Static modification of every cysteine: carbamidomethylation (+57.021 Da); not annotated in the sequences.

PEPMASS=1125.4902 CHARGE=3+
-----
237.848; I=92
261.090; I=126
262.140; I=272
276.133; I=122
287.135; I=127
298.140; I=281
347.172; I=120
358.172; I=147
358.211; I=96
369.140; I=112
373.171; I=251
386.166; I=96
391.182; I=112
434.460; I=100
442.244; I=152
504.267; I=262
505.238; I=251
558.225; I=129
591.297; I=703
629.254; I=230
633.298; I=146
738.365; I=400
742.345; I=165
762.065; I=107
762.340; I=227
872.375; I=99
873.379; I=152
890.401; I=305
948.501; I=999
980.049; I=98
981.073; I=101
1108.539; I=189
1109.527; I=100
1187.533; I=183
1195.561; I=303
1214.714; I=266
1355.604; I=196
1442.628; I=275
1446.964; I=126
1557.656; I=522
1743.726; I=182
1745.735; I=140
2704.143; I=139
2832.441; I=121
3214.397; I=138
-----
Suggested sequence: ASQAFQEQPAEMEALWDSCSCPLFSLEDK
Probability: 99%
Modifications: only the fixed ones; Molecular formula: C145H216N36O51S3; Error: -2.7 ppm; Share of listed intensity explained: 77%; Bond coverage: 19 of 28; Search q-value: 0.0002; Protein: Dipeptidyl peptidase 3 (DPP3, A0A671VIP8); Species: Sparus aurata; Precursor neutral mass: 3373.449 Da; Order not fixed by the main ion series: A1-Q3, P9-E11, M12-L15, P22-L23, D28-K29
Labelled peaks: {"internal-EM": 261.090, "y_2": 262.140, "internal-FQ": 276.133, "b_3": 287.135, "internal-PAE": 298.140, "internal-QAF": 347.172, "b_4": 358.172, "internal-PLF": 358.211, "y_3-H2O": 373.171, "internal-QEQ": 386.166, "y_3": 391.182, "y_4": 504.267, "b_5": 505.238, "internal-PAEME": 558.225, "y_5": 591.297, "b_6": 633.298, "y_6": 738.365, "b_7": 762.340, "y_14^2": 872.375, "b_8-NH3": 873.379, "b_8": 890.401, "y_8": 948.501, "y_9": 1108.539, "b_11": 1187.533, "y_10": 1195.561, "y_11": 1355.604, "y_12": 1442.628, "y_13": 1557.656, "y_14": 1743.726}

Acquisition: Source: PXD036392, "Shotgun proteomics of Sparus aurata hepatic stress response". The analysed material came from Sparus aurata. The sample: material: liver; trial: hypoxia; time: 48 h. Enzyme: trypsin. The instrument was Q Exactive.